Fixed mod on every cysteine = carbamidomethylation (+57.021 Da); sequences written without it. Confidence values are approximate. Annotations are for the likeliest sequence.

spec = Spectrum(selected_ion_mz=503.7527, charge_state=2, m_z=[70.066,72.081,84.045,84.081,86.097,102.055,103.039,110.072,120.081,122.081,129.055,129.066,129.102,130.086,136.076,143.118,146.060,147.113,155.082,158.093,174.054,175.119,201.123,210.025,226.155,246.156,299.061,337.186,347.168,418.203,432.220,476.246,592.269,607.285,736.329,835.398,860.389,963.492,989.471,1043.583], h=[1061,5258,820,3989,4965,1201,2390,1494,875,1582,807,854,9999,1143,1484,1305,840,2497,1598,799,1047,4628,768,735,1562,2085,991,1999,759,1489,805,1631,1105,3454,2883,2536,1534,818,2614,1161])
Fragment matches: 175.119: y1; 246.156: y2; 476.246: y4; 607.285: y5; 736.329: y6; 835.398: y7; 418.203: y7++; 158.093: y1-NH3; 72.081: Imm-V; 84.045: Imm-E-H2O; 84.081: Imm-K-NH3; 102.055: Imm-E
Peptide: (+43.01)-KVEMTEAR, probability 0.90
Theoretical neutral mass: 1005.4913 Da; Precursor error: -0.5 ppm; Share of listed intensity explained: 39%; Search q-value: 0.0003; Protein match: Nucleolar protein 58 (NOP58, Q12499); Position in protein: 418-425; Observed mass: 1005.491 Da; Order taken from the database: T5-E6

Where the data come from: The study's record names Chlamydomonas reinhardtii and Saccharomyces cerevisiae. The sample: material: cell lysate; medium: full medium with 2% glucose; extract: GFP-Trap co-immunoprecipitation, on-bead tryptic digest. The proteins underwent trypsin digestion. Measured on Q Exactive HF. Multiply charged fragments may be listed at their singly charged m/z, since the data were charge-deconvoluted.